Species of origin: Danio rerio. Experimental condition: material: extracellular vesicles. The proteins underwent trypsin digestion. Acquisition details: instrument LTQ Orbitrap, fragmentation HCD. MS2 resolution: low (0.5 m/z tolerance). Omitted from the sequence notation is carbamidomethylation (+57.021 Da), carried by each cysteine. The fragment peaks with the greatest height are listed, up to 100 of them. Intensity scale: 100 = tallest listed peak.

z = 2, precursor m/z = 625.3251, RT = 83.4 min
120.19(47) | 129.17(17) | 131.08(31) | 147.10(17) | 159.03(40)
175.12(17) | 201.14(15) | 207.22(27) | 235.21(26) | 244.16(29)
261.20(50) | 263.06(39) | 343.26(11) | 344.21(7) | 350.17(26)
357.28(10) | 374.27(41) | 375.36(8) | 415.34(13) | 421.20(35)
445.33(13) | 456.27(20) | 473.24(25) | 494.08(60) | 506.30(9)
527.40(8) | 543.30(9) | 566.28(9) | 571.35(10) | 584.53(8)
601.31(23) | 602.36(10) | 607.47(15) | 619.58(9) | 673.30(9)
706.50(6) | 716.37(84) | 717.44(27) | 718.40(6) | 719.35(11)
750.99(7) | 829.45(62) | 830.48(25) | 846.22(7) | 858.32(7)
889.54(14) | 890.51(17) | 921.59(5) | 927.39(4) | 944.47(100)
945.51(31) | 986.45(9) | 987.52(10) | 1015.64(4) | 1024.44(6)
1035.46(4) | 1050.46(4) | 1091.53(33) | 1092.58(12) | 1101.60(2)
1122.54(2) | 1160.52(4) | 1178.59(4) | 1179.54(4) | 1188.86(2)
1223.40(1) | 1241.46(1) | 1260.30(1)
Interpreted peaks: 147.10 [y1 +K]; 261.20 [y2 +N]; 374.27 [y3 +L]; 473.24 [y4 +V]; 601.31 [y5 +Q]; 716.37 [y6 +D]; 829.45 [y7 +I]; 415.34 [y7++]; 944.47 [y8 +D]; 1091.53 [y9 +F]; 1178.59 [y10 +S]; 159.03 [b2 +AS]; 421.20 [b4 +FD]; 129.17 [y1-H2O]; 244.16 [y2-NH3]; 357.28 [y3-NH3]; 456.27 [y4-NH3]; 927.39 [y8-NH3]; 1160.52 [y10-H2O]; 858.32 [b8-H2O]; 131.08 [a2]; 120.19 [Imm-F]; 375.36 [y3 M+1]; 602.36 [y5 M+1]; 717.44 [y6 M+1]; 830.48 [y7 M+1]; 945.51 [y8 M+1]; 1092.58 [y9 M+1]; 1179.54 [y10 M+1]
Possible peptides:
#1 ASFDIDQVLNK: 99%
Calculated mass: 1248.6350 Da
Precursor error: +0.5 ppm
Matched intensity: 65%
Backbone bonds with an ion: 10 of 10
Protein: Transferrin receptor protein 1 (tfr1b, A0AB32TIL0)
Residues: 735-745
Species: Danio rerio
Precursor neutral mass: 1248.636 Da